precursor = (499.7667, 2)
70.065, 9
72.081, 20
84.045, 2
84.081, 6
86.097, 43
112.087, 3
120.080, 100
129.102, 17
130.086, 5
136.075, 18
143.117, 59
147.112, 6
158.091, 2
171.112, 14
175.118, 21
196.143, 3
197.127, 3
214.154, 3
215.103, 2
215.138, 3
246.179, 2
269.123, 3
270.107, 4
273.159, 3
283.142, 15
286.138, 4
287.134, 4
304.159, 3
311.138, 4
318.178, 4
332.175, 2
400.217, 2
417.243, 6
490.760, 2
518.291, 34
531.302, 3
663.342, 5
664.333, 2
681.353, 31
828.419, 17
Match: GLFYTLER
Confidence in the match: 0.99
Molecular formula: C47H71N11O13
Theoretical neutral mass: 997.5233 Da
Precursor mass error: -4.4 ppm
Explained intensity: 81%
Backbone bonds with an ion: 6 of 7
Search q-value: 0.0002
Taxon: Nitrospira moscoviensis
Measured neutral mass: 997.519 Da
Marked peaks:
mz,ion
84.05,imm. E-H2O
86.10,imm. L/I
112.09,imm. R-NH3
120.08,imm. F
136.08,imm. Y
143.12,a(2)
158.09,y(1)-NH3
171.11,b(2)
175.12,y(1)
197.13,TL-H2O internal
215.14,TL internal
283.14,FY-CO internal
287.13,y(2)-NH3
304.16,y(2)
311.14,FY internal
318.18,b(3)
332.18,y(5)-H2O^2
400.22,y(3)-NH3
417.24,y(3)
490.76,precursor-H2O^2
518.29,y(4)
663.34,y(5)-H2O
681.35,y(5)
828.42,y(6)

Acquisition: This sample is of Nitrospira moscoviensis origin. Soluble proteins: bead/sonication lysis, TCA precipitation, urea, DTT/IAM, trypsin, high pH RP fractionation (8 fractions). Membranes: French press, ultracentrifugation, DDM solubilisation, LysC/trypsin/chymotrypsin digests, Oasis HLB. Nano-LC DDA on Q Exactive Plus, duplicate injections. Experimental condition: run type: fraction series; strain: M-1; genome: NZ_CP011801.1; material: cells; medium: NOB mineral salts medium with nitrite; setting: membrane bioreactor, steady state; extract: soluble protein fraction, high pH reversed-phase fractionated; fraction: high pH fraction 5. Proteins were cut into peptides with trypsin.